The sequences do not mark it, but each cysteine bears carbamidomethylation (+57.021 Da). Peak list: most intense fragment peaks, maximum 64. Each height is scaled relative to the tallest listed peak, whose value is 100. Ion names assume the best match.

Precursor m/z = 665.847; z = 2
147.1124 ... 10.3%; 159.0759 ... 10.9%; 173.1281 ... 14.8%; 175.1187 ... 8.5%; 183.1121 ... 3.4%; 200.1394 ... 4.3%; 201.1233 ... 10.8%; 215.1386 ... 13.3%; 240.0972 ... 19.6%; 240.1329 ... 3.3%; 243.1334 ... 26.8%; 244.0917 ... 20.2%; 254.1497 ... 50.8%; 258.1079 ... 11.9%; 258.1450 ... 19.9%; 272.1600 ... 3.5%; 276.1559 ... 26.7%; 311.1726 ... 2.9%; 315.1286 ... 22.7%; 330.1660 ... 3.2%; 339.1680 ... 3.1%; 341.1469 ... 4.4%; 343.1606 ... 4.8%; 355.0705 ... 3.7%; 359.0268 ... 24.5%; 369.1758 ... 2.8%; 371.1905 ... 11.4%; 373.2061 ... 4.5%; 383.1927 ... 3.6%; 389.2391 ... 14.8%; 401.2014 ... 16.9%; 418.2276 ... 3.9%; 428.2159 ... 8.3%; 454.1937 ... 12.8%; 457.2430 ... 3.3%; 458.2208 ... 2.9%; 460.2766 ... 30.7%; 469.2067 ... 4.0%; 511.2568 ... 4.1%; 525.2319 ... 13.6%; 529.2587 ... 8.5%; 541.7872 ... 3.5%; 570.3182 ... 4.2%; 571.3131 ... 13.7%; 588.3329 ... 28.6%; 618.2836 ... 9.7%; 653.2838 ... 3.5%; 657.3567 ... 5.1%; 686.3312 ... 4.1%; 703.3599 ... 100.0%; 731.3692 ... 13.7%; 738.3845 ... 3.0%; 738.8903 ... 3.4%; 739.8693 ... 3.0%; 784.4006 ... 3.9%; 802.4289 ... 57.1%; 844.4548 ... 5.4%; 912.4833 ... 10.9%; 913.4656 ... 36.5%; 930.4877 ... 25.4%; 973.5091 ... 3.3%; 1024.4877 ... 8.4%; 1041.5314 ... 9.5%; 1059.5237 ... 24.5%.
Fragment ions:
| m/z | ion |
|---|---|
| 147.1124 | y(1) |
| 159.0759 | b(2) |
| 173.1281 | internal SL-CO |
| 183.1121 | internal SL-H2O |
| 201.1233 | internal SL |
| 215.1386 | internal LE-CO |
| 240.0972 | internal EQ-H2O |
| 243.1334 | internal LE |
| 244.0917 | internal DQ |
| 254.1497 | b(3)-H2O |
| 258.1079 | internal EQ |
| 258.1450 | y(2)-H2O |
| 272.1600 | b(3) |
| 276.1559 | y(2) |
| 315.1286 | internal DQA |
| 330.1660 | internal SLE |
| 343.1606 | internal QVD |
| 371.1905 | internal LEQ |
| 373.2061 | a(4) |
| 383.1927 | b(4)-H2O |
| 389.2391 | y(3) |
| 401.2014 | b(4) |
| 428.2159 | internal DQAI |
| 458.2208 | internal SLEQ |
| 460.2766 | y(4) |
| 529.2587 | b(5) |
| 570.3182 | y(5)-H2O |
| 571.3131 | y(5)-NH3 |
| 588.3329 | y(5) |
| 686.3312 | y(6)-NH3 |
| 703.3599 | y(6) |
| 802.4289 | y(7) |
| 912.4833 | y(8)-H2O |
| 913.4656 | y(8)-NH3 |
| 930.4877 | y(8) |
| 1059.5237 | y(9) |
ID: ASLEQVDQAIEK (0.99)
Modifications: none | Chemical formula: C56H95N15O22 | Monoisotopic mass: 1329.6776 Da | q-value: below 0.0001 | Measured neutral mass: 1329.679 Da | Residues whose order the peaks leave open: A1-S2

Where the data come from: Recorded for this sample: organism: Bdellovibrio bacteriovorus; material: cells; extract: whole cell extract; method: Q Exactive, HCD, 120 min gradient. Protein cleavage by trypsin. Fragmentation was carried out by HCD.